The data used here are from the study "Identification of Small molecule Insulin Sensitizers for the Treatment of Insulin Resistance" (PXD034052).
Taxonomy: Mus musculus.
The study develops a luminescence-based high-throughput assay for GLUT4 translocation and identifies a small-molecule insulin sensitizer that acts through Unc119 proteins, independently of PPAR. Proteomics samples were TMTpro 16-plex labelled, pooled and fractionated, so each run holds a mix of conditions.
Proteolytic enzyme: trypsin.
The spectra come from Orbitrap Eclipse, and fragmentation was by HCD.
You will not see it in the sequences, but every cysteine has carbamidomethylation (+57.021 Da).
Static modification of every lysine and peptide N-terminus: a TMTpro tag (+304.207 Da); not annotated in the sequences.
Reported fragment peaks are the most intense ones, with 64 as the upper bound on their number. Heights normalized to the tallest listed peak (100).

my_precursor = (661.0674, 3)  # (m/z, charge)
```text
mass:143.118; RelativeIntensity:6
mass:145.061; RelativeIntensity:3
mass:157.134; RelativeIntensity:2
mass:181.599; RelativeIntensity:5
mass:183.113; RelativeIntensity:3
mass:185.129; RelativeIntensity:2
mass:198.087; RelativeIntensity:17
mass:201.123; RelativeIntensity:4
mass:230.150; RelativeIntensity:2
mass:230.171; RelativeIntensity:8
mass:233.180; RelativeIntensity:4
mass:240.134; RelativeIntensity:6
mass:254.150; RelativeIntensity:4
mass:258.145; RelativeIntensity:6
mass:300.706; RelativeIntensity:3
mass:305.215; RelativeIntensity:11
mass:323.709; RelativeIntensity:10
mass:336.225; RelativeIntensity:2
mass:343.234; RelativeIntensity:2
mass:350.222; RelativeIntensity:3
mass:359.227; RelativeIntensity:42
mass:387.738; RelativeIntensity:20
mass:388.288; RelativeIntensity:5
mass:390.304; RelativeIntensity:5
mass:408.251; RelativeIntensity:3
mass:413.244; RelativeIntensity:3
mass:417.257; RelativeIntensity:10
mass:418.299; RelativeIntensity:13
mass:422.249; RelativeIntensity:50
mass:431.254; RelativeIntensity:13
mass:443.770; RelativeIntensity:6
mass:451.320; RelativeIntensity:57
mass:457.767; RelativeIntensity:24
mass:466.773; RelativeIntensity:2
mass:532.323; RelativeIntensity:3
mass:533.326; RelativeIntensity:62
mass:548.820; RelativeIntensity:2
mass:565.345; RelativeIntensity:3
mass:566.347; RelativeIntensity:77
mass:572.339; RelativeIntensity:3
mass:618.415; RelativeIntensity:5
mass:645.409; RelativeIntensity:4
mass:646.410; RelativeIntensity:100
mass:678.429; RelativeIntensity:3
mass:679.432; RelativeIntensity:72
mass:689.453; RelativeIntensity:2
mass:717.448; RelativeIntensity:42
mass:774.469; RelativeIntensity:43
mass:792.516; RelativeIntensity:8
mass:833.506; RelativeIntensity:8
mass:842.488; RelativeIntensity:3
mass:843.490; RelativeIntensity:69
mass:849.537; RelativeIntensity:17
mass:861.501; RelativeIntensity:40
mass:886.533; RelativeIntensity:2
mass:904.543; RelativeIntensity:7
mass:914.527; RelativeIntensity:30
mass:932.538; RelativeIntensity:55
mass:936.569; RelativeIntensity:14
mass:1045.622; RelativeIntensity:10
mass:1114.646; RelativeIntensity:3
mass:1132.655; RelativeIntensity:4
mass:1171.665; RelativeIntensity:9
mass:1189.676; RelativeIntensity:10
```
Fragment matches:
  451.320 y1 +K
  566.347 y2 +D
  679.432 y3 +L
  792.516 y4 +I
  849.537 y5 +G
  936.569 y6 +S
  418.299 b1 +I
  533.326 b2 +D
  646.410 b3 +L
  717.448 b4 +A
  774.469 b5 +G
  861.501 b6 +S
  932.538 b7 +A
  1045.622 b8 +L
  1132.655 b9 +S
  1189.676 b10 +G
  843.490 b6-H2O
  914.527 b7-H2O
  1114.646 b9-H2O
  1171.665 b10-H2O
  390.304 a1
  618.415 a3
  689.453 a4
  833.506 a6
  904.543 a7
  145.061 int(GS)
  157.134 int(LA-CO)
  183.113 int(LS-H2O)
  185.129 int(LA)
  201.123 int(LS)
  240.134 int(LSG-H2O)
  258.145 int(LSG)
  305.215 tag ion
Best candidate: IDLAGSALSGILDK, 99%
Precursor mass error: +2.6 ppm | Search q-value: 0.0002 | Observed mass: 1980.180 Da | Residues the ladder does not order: none